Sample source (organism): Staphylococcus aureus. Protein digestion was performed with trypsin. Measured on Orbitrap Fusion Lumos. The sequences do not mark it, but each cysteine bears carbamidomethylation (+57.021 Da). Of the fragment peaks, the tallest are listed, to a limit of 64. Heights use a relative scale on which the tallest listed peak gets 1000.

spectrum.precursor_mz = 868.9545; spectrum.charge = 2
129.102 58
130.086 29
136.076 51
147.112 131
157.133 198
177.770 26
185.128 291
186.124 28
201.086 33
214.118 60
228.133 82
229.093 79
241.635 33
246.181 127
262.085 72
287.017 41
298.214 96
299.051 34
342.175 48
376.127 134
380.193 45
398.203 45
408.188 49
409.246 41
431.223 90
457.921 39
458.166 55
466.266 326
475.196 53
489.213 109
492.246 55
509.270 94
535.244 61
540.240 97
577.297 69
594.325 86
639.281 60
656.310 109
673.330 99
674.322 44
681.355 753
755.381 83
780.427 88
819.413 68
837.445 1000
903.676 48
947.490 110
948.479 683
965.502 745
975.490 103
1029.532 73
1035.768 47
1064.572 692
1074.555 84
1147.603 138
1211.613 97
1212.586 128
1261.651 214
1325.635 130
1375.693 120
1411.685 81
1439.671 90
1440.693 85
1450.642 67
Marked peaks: {"147.112": "y1", "246.181": "y2", "409.246": "y3", "466.266": "y4", "594.325": "y5", "681.355": "y6", "780.427": "y7", "837.445": "y8", "965.502": "y9", "1064.572": "y10", "1211.613": "y11", "1325.635": "y12", "1439.671": "y13", "185.128": "b2", "298.214": "b3", "673.330": "b6", "129.102": "y1-H2O", "130.086": "y1-NH3", "577.297": "y5-NH3", "947.490": "y9-H2O", "948.479": "y9-NH3", "1147.603": "y11-CH4SO", "1261.651": "y12-CH4SO", "1375.693": "y13-CH4SO", "509.270": "b5-NH3", "656.310": "b6-NH3", "755.381": "b7-NH3", "157.133": "a2", "228.133": "int LN", "229.093": "int NN", "262.085": "int NM[Oxidation]", "342.175": "int LNN", "376.127": "int NNM[Oxidation]", "475.196": "int NNM[Oxidation]V", "489.213": "int LNNM[Oxidation]", "136.076": "imm(Y)"}
Possible identities: {"ALLNNM[Oxidation]VQGVSQGYVK": "99%"}
Chemical formula: C75H125N21O24S
Explained intensity: 81%
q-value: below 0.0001
Source protein: Large ribosomal subunit protein uL6 (rplF, Q99S36)
Taxon: Staphylococcus aureus
Measured neutral mass: 1735.894 Da